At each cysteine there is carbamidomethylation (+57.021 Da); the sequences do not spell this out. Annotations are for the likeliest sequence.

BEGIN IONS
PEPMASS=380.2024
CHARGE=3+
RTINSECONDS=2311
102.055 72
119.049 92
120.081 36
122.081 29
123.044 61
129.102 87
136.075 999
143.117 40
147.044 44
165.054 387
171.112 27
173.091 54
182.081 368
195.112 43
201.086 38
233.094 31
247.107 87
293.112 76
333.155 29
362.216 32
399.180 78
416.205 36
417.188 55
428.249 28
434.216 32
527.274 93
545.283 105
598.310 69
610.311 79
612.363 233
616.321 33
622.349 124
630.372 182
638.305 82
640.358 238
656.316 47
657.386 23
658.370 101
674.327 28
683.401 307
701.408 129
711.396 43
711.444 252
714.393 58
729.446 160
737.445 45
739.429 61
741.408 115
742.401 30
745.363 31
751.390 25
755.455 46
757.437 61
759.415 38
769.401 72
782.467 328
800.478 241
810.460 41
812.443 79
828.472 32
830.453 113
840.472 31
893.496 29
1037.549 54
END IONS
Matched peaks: 102.055 -> a1, 136.075 -> imm(Y), 182.081 -> y1, 233.094 -> a2, 293.112 -> y2-18, 399.180 -> b3-18, 417.188 -> b3, 527.274 -> b4-18, 545.283 -> b4, 630.372 -> a5, 640.358 -> b5-18, 658.370 -> b5, 729.446 -> a6, 739.429 -> b6-18, 757.437 -> b6, 800.478 -> a7, 810.460 -> b7-18, 828.472 -> b7
Interpretation: EMRKIVAEY
Match probability: 99%
Modifications: none; Elemental formula: C50H83N13O15S; Share of listed intensity explained: 45%; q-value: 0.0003; Residues the ladder does not order: E1-R3

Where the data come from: The study looks for mycobacterial peptides presented by HLA molecules on THP-1 macrophages infected with BCG, to find new tuberculosis vaccine antigens. HLA class I (W6/32) peptides were eluted from infected cells under several conditions (live or heat-killed BCG, with or without IFN-gamma plus anti-IL10, harvested at 1 or 7 days). Each sample was split into two HPLC fraction pools. Sample conditions: organism: Homo sapiens infected with Mycobacterium bovis BCG; strain: THP-1; material: macrophage-like cells (PMA-differentiated); treatment: infection with BCG-GFP; extract: HLA class I-bound peptides (W6/32 immunoprecipitation); fraction: pooled odd HPLC fractions. Measurement was carried out with no protease digestion. The mass spectrometer was Orbitrap Fusion Lumos.